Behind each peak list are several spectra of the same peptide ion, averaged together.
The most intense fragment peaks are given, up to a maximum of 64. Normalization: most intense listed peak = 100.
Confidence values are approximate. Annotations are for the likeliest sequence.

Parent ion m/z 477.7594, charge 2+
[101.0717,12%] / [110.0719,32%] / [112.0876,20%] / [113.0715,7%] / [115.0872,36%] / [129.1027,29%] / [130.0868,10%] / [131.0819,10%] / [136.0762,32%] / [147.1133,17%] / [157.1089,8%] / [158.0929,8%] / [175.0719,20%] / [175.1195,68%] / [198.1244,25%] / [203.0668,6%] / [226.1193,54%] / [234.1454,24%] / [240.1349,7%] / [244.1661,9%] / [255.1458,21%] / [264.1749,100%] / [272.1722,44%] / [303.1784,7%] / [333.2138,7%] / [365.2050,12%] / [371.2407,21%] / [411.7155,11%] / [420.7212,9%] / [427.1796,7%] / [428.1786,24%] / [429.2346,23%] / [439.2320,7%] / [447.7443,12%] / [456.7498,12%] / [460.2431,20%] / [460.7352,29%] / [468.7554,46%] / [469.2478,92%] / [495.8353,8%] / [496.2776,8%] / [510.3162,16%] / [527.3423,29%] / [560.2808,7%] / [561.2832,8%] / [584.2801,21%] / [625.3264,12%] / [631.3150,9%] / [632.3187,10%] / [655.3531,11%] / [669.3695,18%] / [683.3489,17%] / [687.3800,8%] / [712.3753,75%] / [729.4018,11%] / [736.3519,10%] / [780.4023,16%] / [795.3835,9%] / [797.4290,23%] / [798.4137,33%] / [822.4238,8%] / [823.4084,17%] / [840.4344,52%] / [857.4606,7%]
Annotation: 101.0717 (imm(Q)) | 112.0876 (imm(R-NH3)) | 157.1089 (y1-H2O) | 158.0929 (y1-NH3) | 175.0719 (int(SD-CO)) | 175.1195 (y1) | 198.1244 (a2) | 203.0668 (int(SD)) | 226.1193 (b2) | 255.1458 (y2-NH3) | 264.1749 (y4++) | 272.1722 (y2) | 365.2050 (y6++) | 371.2407 (y3) | 420.7212 (y7-NH3++) | 428.1786 (b4) | 429.2346 (y7++) | 468.7554 (parent-H2O++) | 469.2478 (parent-NH3++) | 510.3162 (y4-NH3) | 527.3423 (y4) | 584.2801 (b5) | 655.3531 (a6) | 683.3489 (b6) | 712.3753 (y6-NH3) | 729.4018 (y6) | 780.4023 (b7) | 840.4344 (y7-NH3) | 857.4606 (y7)
Candidate: PQSDRVPR
Probability: 99%
Could also be: -
Calculated mass: 953.5043 Da; Explained intensity: 63%; Bonds covered: 6 of 7

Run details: The biological material was derived from Escherichia coli. Fragmentation = HCD.